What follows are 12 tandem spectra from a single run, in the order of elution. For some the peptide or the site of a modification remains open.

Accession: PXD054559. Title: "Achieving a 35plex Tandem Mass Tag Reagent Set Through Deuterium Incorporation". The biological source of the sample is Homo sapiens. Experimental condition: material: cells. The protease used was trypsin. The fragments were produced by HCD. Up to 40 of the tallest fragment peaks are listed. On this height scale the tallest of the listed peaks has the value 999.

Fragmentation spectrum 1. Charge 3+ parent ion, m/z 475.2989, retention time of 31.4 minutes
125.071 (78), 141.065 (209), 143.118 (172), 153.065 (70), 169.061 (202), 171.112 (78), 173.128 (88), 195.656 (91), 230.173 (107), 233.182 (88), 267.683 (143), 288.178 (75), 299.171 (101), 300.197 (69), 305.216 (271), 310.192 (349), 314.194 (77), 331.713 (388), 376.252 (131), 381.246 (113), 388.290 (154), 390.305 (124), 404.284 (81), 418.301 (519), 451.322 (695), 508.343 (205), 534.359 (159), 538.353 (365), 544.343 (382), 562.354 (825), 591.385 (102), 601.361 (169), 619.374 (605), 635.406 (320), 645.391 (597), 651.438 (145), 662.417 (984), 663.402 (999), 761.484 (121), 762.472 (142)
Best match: [TMTpro]-LGSTVAT[Dehydrated]GK[TMTpro]
Estimated confidence: probable, 90%
Theoretical neutral mass: 1422.8692 Da | Observed mass: 1422.875 Da
Assigned peaks: 451.32 (y1), 508.34 (y2), 591.39 (y3), 662.42 (y4), 331.71 (y4++), 761.48 (y5), 381.25 (y5++), 418.30 (b1), 562.35 (b3), 663.40 (b4), 762.47 (b5), 544.34 (b3-H2O), 645.39 (b4-H2O), 390.31 (a1), 534.36 (a3), 635.41 (a4), 141.07 (internal T[Dehydrated]G), 143.12 (internal VA-CO), 171.11 (internal VA), 305.22 (whole tag)

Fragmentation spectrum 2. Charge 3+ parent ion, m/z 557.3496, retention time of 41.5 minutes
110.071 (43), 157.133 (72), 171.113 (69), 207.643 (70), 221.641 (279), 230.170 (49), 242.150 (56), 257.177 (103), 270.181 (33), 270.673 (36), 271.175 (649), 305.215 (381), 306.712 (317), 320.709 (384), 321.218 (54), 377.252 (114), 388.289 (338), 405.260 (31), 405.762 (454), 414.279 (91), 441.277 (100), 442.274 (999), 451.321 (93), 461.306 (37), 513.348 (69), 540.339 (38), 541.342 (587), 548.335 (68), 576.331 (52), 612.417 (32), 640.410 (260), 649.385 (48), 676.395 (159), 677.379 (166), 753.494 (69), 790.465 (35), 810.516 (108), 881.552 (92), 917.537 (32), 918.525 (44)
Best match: [TMTpro]-HVVLGAIE[Dehydrated]NK[TMTpro]
Estimated confidence: probable, 85%
Theoretical neutral mass: 1669.0172 Da | Observed mass: 1669.027 Da
Assigned peaks: 451.32 (y1), 676.40 (y3), 917.54 (y6), 442.27 (b1), 221.64 (b1++), 541.34 (b2), 271.18 (b2++), 640.41 (b3), 320.71 (b3++), 753.49 (b4), 377.25 (b4++), 810.52 (b5), 405.76 (b5++), 881.55 (b6), 441.28 (b6++), 548.34 (y2-NH3), 414.28 (a1), 513.35 (a2), 612.42 (a3), 171.11 (internal LG), 242.15 (internal LGA), 270.18 (internal VLG), 110.07 (imm H), 305.22 (whole tag)

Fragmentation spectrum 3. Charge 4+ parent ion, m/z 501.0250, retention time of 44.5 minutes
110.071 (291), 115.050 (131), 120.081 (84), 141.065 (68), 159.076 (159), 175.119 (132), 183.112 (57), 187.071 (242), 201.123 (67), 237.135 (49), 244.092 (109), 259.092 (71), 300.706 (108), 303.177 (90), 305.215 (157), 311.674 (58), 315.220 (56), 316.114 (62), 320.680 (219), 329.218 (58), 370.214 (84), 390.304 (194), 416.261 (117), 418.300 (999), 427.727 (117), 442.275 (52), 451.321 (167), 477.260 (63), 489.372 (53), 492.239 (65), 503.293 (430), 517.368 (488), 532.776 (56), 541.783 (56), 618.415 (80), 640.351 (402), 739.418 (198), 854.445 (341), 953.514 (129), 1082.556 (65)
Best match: [TMTpro]-LVTGGGEEVDVHSLGAR with an M+1 precursor
Estimated confidence: confident, 99%
Theoretical neutral mass: 1999.0659 Da | Observed mass: 2000.071 Da (M+1 peak)
Assigned peaks: 175.12 (y1), 303.18 (y3), 416.26 (y4), 503.29 (y5), 640.35 (y6), 320.68 (y6++), 739.42 (y7), 370.21 (y7++), 854.45 (y8), 427.73 (y8++), 953.51 (y9), 477.26 (y9++), 1082.56 (y10), 541.78 (y10++), 418.30 (b1), 517.37 (b2), 618.42 (b3), 311.67 (y6-H2O++), 532.78 (y10-H2O++), 390.30 (a1), 489.37 (a2), 115.05 (internal GG), 141.07 (internal TG-H2O), 159.08 (internal TG), 183.11 (internal VT-H2O), 187.07 (internal GE), 201.12 (internal VT), 237.14 (internal VH), 244.09 (internal GGE), 259.09 (internal EE), 316.11 (internal GEE), 110.07 (imm H), 305.22 (whole tag)

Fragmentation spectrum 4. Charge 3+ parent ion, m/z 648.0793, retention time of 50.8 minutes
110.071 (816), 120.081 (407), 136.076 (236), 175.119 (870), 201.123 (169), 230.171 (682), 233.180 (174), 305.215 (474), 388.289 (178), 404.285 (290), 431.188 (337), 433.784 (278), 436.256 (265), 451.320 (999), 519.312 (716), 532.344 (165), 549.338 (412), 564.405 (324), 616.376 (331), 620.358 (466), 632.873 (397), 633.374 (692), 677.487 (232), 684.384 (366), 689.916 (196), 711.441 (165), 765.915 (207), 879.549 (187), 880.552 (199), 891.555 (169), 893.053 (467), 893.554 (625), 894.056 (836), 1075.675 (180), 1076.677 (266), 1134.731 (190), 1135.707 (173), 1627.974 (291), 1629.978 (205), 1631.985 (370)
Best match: [TMTpro]-K[TMTpro]EPVSDILK[TMTpro] with an M+1 precursor
Estimated confidence: confident, 99%
Theoretical neutral mass: 1940.2128 Da | Observed mass: 1941.216 Da (M+1 peak)
Assigned peaks: 451.32 (y1), 564.41 (y2), 677.49 (y3), 879.55 (y5), 1075.68 (y7), 433.78 (b2++), 632.87 (b6++), 305.22 (whole tag), 633.37 (b6++ 13C), 880.55 (y5 13C), 1076.68 (y7 13C)

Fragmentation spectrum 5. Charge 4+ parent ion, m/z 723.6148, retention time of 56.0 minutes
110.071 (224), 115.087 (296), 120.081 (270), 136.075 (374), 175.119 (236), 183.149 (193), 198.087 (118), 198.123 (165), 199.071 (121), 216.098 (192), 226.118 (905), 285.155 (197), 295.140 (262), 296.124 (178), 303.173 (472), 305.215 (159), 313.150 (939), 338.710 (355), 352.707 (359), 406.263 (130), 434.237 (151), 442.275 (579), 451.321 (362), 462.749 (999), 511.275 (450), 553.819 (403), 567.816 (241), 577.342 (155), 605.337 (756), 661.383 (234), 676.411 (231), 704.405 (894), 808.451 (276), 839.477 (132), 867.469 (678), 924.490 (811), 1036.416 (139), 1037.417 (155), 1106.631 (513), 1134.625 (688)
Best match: [TMTpro]-TPSAFPQTPAAPPATLGEGSADTEDR with an M+3 precursor
Estimated confidence: possible, 60%
Observed mass: 2890.430 Da (M+3 peak)
Assigned peaks: 175.12 (y1), 1036.42 (y10), 406.26 (b1), 661.38 (b4), 808.45 (b5), 120.08 (imm F), 305.22 (whole tag), 1037.42 (y10 13C)

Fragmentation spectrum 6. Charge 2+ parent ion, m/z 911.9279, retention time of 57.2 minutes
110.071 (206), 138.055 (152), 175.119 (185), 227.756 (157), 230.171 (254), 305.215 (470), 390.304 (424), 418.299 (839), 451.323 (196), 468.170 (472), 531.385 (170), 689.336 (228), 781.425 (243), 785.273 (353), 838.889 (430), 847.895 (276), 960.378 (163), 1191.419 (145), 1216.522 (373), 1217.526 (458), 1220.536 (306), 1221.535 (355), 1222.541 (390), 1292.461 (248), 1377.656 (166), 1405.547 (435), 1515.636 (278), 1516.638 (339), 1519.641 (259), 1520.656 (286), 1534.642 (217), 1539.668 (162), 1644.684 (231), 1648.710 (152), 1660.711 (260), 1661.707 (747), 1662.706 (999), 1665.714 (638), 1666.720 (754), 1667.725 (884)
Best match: [TMTpro]-IITYNEAMDSPDQ, carrying a sodium ion in place of a proton (+21.982 Da) at an undetermined site
Estimated confidence: possible, 40%
Observed mass: 1821.841 Da
Assigned peaks: 785.27 (y7), 1191.42 (y10), 1292.46 (y11), 1405.55 (y12), 418.30 (b1), 531.39 (b2), 1377.66 (b9), 390.30 (a1), 305.22 (whole tag)

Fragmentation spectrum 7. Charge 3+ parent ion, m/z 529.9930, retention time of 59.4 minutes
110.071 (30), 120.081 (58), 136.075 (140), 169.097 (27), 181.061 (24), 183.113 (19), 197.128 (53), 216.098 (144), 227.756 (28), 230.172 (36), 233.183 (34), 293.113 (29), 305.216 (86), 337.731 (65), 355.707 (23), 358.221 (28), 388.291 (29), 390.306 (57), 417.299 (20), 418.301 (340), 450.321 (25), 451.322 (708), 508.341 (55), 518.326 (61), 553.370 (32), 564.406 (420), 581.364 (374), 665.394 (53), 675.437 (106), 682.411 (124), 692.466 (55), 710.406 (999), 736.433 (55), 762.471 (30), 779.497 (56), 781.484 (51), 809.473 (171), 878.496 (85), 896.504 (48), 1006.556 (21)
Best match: [TMTpro]-LYEVSQLK[TMTpro]
Estimated confidence: confident, 99%
Theoretical neutral mass: 1586.9529 Da | Observed mass: 1586.957 Da
Assigned peaks: 451.32 (y1), 564.41 (y2), 692.47 (y3), 779.50 (y4), 418.30 (b1), 581.36 (b2), 710.41 (b3), 809.47 (b4), 896.50 (b5), 675.44 (y3-NH3), 762.47 (y4-NH3), 878.50 (b5-H2O), 1006.56 (b6-H2O), 390.31 (a1), 553.37 (a2), 682.41 (a3), 781.48 (a4), 216.10 (internal SQ), 293.11 (internal YE), 136.08 (imm Y), 305.22 (whole tag)

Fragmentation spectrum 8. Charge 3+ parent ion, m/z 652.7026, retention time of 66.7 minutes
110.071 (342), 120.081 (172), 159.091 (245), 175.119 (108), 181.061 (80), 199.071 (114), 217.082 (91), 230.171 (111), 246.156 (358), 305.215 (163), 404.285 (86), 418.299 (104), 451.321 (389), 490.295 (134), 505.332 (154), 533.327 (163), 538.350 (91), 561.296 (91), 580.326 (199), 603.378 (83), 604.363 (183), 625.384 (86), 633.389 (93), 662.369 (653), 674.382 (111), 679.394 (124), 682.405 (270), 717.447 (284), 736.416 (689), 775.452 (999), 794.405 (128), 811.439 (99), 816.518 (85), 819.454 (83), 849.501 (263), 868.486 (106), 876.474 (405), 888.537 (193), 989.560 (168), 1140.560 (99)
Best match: [TMTpro]-SIQADGLVWGSSK[TMTpro]
Estimated confidence: probable, 90%
Theoretical neutral mass: 1955.0973 Da | Observed mass: 1955.086 Da
Assigned peaks: 451.32 (y1), 538.35 (y2), 625.38 (y3), 682.41 (y4), 868.49 (y5), 662.37 (y10++), 505.33 (b2), 633.39 (b3), 819.45 (b5), 876.47 (b6), 989.56 (b7), 159.09 (imm W), 305.22 (whole tag)

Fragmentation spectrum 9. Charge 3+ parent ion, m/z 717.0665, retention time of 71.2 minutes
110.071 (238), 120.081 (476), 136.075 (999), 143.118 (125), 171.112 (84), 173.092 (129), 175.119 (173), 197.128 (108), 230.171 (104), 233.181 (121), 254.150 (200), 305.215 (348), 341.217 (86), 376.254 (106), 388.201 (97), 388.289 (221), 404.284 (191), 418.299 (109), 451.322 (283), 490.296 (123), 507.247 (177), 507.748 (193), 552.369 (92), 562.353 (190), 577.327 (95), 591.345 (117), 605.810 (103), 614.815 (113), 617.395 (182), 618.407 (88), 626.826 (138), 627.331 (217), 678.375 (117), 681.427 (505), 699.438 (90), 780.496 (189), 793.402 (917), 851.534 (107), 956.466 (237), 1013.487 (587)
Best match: no reliable match
Observed mass: 2148.178 Da

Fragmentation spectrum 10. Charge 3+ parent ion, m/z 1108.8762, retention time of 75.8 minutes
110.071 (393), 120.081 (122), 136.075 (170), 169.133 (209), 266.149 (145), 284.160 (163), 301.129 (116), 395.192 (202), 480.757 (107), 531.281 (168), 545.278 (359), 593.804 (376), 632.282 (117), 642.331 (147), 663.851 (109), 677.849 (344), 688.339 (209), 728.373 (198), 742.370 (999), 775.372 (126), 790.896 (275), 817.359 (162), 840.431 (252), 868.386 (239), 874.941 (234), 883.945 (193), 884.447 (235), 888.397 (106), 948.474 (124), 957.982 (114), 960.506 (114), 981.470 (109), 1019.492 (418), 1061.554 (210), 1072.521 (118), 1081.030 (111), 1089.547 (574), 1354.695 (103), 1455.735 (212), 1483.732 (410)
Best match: [TMTpro]-ERPGSEEPPAEPVSFYTQPFSHYGQAL
Estimated confidence: probable, 90%
Theoretical neutral mass: 3323.6060 Da | Observed mass: 3323.607 Da
Assigned peaks: 688.34 (y6), 775.37 (y7), 1019.49 (y9), 960.51 (b6), 480.76 (b6++), 1089.55 (b7), 545.28 (b7++), 593.80 (b8++), 642.33 (b9++), 1354.70 (b10), 677.85 (b10++), 1483.73 (b11), 742.37 (b11++), 790.90 (b12++), 840.43 (b13++), 883.95 (b14++), 1072.52 (b7-NH3), 874.94 (b14-H2O++), 948.47 (b15-H2O++), 1081.03 (b17-NH3++), 1061.55 (a7), 1455.74 (a11), 266.15 (internal PPA), 284.16 (internal PVS), 301.13 (internal HY), 395.19 (internal EPPA), 632.28 (internal PFSHY), 110.07 (imm H), 120.08 (imm F), 136.08 (imm Y), 884.45 (b14++ 13C)

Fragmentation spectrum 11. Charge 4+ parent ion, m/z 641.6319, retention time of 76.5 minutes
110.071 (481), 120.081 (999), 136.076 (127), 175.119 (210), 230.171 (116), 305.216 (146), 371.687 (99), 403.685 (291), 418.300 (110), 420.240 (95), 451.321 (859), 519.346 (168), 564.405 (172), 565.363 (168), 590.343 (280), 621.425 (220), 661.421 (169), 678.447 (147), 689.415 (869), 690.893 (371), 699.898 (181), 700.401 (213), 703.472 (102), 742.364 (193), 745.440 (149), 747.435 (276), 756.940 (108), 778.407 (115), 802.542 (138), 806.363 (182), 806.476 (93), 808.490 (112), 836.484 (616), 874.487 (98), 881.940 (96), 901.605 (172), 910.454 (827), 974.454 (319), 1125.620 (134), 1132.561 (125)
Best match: [TMTpro]-ATLIVVHTDGSIVETTGLK[TMTpro] with an M+1 precursor
Estimated confidence: probable, 90%
Theoretical neutral mass: 2561.4925 Da | Observed mass: 2562.498 Da (M+1 peak)
Assigned peaks: 451.32 (y1), 564.41 (y2), 621.43 (y3), 703.47 (b4), 802.54 (b5), 901.61 (b6), 699.90 (b11++), 690.89 (b11-H2O++), 747.44 (b12-H2O++), 110.07 (imm H), 305.22 (whole tag), 700.40 (b11++ 13C)

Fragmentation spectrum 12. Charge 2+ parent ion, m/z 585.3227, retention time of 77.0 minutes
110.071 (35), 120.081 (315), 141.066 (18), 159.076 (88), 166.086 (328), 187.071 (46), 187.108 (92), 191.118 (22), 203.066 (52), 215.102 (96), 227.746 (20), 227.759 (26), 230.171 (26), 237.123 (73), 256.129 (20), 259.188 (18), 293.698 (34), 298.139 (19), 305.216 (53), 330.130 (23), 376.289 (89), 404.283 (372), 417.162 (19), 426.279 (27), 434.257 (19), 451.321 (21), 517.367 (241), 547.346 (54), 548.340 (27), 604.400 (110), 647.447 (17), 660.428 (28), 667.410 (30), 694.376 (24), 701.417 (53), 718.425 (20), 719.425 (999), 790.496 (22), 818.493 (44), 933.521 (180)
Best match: [TMTpro]-VLSDVDAF
Estimated confidence: confident, 99%
Theoretical neutral mass: 1168.6300 Da | Observed mass: 1168.631 Da
Assigned peaks: 166.09 (y1), 237.12 (y2), 404.28 (b1), 517.37 (b2), 604.40 (b3), 719.43 (b4), 818.49 (b5), 933.52 (b6), 701.42 (b4-H2O), 376.29 (a1), 790.50 (a5), 159.08 (internal DA-CO), 187.07 (internal DA), 187.11 (internal DV-CO), 203.07 (internal SD), 215.10 (internal DV), 330.13 (internal DVD), 417.16 (internal SDVD), 120.08 (imm F), 305.22 (whole tag)